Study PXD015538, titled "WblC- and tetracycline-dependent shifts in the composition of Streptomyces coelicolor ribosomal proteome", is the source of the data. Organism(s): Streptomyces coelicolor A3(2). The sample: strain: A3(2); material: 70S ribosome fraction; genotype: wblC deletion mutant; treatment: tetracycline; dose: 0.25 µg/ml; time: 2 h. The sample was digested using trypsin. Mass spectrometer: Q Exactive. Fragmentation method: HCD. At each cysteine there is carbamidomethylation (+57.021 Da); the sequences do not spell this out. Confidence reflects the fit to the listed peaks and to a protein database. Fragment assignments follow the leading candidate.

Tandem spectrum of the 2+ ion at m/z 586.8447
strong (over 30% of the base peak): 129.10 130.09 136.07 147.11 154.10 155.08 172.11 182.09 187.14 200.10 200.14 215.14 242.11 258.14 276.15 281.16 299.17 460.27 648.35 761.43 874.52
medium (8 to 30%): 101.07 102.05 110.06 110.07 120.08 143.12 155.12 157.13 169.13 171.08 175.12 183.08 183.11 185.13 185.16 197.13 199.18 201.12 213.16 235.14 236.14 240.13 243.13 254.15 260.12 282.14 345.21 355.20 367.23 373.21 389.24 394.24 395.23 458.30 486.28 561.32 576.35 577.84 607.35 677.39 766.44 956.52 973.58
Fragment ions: 147.11 = y1 +K, 276.15 = y2 +E, 389.24 = y3 +L, 460.27 = y4 +A, 561.32 = y5 +T, 648.35 = y6 +S, 761.43 = y7 +I, 874.52 = y8 +L, 973.58 = y9 +V, 200.10 = b2 +QA, 299.17 = b3 +V, 129.10 = y1-H2O, 130.09 = y1-NH3, 258.14 = y2-H2O, 182.09 = b2-H2O, 183.08 = b2-NH3, 281.16 = b3-H2O, 282.14 = b3-NH3, 394.24 = b4-H2O, 395.23 = b4-NH3, 766.44 = b8-H2O, 101.07 = a1, 172.11 = a2, 577.84 = precursor-H2O^2, 157.13 = internal AL-CO, 183.11 = internal IS-H2O, 185.13 = internal AL, 185.16 = internal VL-CO, 201.12 = internal IS, 213.16 = internal VL, 215.14 = internal LE-CO, 242.11 = internal STA-H2O, 243.13 = internal LE, 260.12 = internal STA, 373.21 = internal ISTA, 102.05 = imm(E)
Rank 1: QAVLISTALEK (prob. 0.99)
Formula: C52H93N13O17 | Theoretical neutral mass: 1171.6812 Da | Bond coverage: 9 of 10 | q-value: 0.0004 | Protein match: BldKB, putative ABC transport system lipoprotein (bldKB, Q93IU2) | Species: Streptomyces coelicolor | Neutral mass: 1171.675 Da